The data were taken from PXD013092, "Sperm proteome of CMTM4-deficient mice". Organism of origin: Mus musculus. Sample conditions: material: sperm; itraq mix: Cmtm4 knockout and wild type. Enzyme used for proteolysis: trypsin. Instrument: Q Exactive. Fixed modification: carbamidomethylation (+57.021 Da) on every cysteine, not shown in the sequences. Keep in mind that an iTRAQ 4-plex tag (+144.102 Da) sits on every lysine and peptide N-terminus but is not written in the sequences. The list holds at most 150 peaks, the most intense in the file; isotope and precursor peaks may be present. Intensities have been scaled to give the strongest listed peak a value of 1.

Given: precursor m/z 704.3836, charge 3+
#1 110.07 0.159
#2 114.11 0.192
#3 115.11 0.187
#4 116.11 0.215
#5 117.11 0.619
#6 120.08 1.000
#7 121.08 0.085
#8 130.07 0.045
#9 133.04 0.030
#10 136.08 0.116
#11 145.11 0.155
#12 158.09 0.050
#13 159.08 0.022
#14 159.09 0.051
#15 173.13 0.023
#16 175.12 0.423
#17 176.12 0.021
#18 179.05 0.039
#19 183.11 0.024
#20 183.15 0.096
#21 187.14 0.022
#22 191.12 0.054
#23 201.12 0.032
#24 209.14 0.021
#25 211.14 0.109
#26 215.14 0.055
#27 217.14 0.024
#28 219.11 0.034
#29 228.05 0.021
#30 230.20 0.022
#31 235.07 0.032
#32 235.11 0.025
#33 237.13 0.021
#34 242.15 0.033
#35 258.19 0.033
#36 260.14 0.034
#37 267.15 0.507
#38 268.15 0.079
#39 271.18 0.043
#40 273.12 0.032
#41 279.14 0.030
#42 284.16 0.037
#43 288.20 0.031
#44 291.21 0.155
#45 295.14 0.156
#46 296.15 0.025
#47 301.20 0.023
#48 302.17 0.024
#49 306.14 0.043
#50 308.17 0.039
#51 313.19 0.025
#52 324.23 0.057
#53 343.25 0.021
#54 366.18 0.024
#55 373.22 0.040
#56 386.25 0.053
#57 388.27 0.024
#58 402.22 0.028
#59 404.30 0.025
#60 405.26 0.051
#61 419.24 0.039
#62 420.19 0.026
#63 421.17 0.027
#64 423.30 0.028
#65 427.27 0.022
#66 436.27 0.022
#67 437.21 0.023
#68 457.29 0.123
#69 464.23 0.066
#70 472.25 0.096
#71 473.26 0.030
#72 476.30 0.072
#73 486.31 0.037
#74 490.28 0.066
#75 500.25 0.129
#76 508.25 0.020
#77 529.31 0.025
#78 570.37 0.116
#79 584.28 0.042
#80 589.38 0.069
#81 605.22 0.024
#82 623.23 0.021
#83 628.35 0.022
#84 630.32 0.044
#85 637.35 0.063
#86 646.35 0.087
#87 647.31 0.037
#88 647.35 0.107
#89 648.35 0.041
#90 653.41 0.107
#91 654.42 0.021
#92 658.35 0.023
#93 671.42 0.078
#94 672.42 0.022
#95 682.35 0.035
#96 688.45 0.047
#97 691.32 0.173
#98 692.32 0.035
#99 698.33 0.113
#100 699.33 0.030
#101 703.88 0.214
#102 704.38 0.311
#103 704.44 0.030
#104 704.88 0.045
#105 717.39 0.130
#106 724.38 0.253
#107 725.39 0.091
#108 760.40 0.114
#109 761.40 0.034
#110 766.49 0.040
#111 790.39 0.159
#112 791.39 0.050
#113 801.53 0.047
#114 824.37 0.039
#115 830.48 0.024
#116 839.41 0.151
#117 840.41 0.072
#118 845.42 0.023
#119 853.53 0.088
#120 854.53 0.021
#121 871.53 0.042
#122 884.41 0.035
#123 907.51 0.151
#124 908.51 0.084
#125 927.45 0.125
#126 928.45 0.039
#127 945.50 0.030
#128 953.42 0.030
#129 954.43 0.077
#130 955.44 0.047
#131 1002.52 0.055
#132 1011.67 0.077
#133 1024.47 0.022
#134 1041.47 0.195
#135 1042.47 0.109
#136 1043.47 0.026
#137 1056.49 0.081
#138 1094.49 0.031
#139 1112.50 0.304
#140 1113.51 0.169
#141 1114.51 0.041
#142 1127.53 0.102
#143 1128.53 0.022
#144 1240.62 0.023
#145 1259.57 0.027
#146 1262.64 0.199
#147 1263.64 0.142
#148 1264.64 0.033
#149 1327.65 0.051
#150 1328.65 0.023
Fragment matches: 175.12 y1; 691.32 y5; 790.39 y6; 927.45 y7; 464.23 y7^2; 1056.49 y8; 1127.53 y9; 1240.62 y10; 1327.65 y11; 258.19 b1; 386.25 b2; 457.29 b3; 570.37 b4; 671.42 b5; 871.53 b7; 158.09 y1-NH3; 653.41 b5-H2O; 766.49 b6-H2O; 853.53 b7-H2O; 230.20 a1; 284.16 internal-TLS-H2O; 302.17 internal-TLS; 313.19 internal-QAL; 366.18 internal-EHV; 437.21 internal-AEHV; 110.07 H immonium; 133.04 C(cam) immonium; 145.11 intact tag; 114.11 reporter ion; 115.11 reporter ion; 116.11 reporter ion; 117.11 reporter ion; 176.12 y1 iso1; 654.42 b5-H2O iso1; 672.42 b5 iso1; 692.32 y5 iso1; 791.39 y6 iso1; 854.53 b7-H2O iso1; 928.45 y7 iso1; 1128.53 y9 iso1; 1328.65 y11 iso1
Assignment: LQALTLSLAEHVCNLER
Match probability: 0.98
Also possible: none close
Modifications: only the fixed ones
Formula: C88[13C]3H155N26[15N]O28S
Cleavages seen: 13 of 16
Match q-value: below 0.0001
Protein match: Protein PAXX (Paxx, Q8K0Y7)
Protein positions: 123-139
Organism: Mus musculus
Order taken from the database: C13-E16